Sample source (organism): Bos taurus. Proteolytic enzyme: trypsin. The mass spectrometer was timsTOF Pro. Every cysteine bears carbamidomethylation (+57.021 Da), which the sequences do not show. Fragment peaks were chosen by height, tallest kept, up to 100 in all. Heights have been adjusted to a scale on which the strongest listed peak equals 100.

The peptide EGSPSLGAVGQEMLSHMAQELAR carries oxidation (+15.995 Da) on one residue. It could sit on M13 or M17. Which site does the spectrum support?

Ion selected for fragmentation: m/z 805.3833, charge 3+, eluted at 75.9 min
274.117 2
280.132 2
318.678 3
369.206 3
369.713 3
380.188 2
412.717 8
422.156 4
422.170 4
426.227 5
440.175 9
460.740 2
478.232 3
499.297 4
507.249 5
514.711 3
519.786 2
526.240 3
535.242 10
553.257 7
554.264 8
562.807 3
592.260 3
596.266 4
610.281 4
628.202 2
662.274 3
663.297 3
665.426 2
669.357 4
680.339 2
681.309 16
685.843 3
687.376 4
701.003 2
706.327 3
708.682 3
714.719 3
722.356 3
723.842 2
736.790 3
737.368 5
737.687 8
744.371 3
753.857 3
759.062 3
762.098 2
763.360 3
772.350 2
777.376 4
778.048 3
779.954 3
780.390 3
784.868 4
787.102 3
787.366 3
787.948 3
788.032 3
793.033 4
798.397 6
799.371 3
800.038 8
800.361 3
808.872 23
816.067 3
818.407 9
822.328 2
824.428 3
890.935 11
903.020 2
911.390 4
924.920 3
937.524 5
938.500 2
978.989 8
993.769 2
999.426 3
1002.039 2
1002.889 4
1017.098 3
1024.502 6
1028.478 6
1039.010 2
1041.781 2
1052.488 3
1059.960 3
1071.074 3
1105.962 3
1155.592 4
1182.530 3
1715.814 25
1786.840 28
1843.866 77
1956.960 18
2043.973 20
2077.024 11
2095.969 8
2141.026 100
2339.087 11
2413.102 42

The peptide is EGSPSLGAVGQEM(+15.99)LSHMAQELAR, with the modification on M13. Placement on M13 fits y7 at 818.407 and y10 at 1155.592; placement on M17 does not.

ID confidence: confident, 99%
Interpreted peaks: y20 (2141.026); y17 (1843.866); y16 (1786.840); y15 (1715.814); y14^2 (808.872); y19 (2043.973); y18 (1956.960); b8-H2O (681.309); y7 (818.407); b5-H2O (440.175); y18^2 (978.989); b6-H2O (553.257); b20^2 (1028.478); y9-H2O (1024.502); b9 (798.397); y10 (1155.592); y6 (687.376); b7-H2O (610.281); y6-H2O (669.357); b9-H2O (780.390); y14-NH3^2 (800.361); precursor-H2O^3 (799.371)